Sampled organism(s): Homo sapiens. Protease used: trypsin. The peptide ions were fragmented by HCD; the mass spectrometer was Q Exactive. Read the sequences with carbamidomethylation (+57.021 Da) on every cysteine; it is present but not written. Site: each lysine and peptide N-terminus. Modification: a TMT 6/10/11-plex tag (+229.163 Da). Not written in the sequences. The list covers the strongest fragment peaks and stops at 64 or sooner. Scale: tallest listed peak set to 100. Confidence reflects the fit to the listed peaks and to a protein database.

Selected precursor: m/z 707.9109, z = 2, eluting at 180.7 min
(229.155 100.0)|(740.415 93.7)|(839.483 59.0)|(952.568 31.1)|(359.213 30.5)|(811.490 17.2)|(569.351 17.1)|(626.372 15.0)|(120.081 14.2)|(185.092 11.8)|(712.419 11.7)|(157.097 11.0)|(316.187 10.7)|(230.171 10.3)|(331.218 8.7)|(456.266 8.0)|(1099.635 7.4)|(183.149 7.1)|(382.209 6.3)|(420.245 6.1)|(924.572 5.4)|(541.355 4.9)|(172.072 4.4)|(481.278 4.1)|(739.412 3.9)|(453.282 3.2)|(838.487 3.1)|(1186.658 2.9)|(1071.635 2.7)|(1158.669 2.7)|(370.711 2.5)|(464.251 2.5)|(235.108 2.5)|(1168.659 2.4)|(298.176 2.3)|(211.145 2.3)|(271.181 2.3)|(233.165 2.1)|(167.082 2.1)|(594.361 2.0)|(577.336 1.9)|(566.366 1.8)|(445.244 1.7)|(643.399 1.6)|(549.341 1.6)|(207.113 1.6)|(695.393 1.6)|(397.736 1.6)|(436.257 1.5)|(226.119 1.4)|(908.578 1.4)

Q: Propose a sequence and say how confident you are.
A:
* EPLGNVLFSPI | 99%

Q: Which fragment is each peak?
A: 120.081 [immonium F] | 157.097 [internal SP-CO] | 167.082 [internal SP-H2O] | 172.072 [internal GN] | 185.092 [internal SP] | 207.113 [internal FS-CO] | 211.145 [y2-H2O] | 229.155 [y2] | 230.171 [intact tag] | 235.108 [internal FS] | 298.176 [y3-H2O] | 316.187 [y3] | 331.218 [a1] | 359.213 [b1] | 382.209 [internal PLGN] | 445.244 [y4-H2O] | 456.266 [b2] | 481.278 [internal PLGNV] | 541.355 [a3] | 569.351 [b3] | 594.361 [internal PLGNVL] | 626.372 [b4] | 712.419 [a5] | 740.415 [b5] | 811.490 [a6] | 839.483 [b6] | 924.572 [a7] | 952.568 [b7] | 1071.635 [a8] | 1099.635 [b8] | 1158.669 [a9] | 1168.659 [b9-H2O] | 1186.658 [b9]

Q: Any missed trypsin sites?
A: No missed cleavages.

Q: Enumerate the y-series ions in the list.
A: y2 and y3.